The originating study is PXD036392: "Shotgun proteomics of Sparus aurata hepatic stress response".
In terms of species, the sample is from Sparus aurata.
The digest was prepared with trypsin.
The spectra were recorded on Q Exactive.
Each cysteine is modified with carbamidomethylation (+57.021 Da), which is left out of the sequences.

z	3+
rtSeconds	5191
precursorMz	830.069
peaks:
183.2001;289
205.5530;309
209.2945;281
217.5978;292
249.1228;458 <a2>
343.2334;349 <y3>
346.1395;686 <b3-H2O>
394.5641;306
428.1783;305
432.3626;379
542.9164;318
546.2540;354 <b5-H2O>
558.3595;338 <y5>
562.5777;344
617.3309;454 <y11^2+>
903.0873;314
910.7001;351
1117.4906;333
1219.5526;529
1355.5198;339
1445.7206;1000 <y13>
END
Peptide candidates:
1. EFSVTGSTYAPDGEVFQDSKPVK, low, 60%